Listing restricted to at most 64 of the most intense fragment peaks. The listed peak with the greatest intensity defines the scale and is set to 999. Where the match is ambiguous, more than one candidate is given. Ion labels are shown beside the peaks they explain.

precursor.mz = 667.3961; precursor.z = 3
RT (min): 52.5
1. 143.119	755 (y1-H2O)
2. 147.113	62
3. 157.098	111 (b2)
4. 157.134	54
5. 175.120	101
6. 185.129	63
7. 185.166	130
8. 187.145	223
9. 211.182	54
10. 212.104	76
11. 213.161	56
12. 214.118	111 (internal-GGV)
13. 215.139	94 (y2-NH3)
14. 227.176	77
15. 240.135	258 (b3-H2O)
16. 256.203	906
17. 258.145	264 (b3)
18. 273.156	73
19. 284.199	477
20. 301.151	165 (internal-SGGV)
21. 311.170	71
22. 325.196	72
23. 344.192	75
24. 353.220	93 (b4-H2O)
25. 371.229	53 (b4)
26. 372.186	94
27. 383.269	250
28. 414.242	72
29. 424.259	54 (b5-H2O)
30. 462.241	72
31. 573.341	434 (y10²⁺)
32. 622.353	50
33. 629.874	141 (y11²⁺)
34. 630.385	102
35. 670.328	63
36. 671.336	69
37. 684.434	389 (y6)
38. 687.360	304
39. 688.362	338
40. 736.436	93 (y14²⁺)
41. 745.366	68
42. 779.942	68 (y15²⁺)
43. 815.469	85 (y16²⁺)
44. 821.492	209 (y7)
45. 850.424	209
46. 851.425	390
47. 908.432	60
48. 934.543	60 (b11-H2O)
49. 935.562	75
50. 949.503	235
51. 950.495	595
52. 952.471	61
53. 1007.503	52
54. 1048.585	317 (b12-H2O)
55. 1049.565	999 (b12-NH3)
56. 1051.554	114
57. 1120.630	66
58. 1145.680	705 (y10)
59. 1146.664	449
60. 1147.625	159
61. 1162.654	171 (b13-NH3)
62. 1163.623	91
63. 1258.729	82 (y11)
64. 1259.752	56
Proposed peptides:
1) GVTIASGGVLPNIHPELLAK[Methyl]: 0.60
2) GVTIASGGVLPNIHPE[Methyl]LLAK: 0.25
Too few site-determining ions to place the modification firmly.
Protein match: Core histone macro-H2A.1 (MACROH2A1, O75367)
Residues: 97-116

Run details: This sample is of Homo sapiens origin. Experimental condition: material: kidney biopsy, formalin-fixed paraffin-embedded; clinical group: focal segmental glomerulosclerosis (children). Proteolysis was carried out with trypsin. Mass spectrometer Q Exactive HF, fragmentation HCD.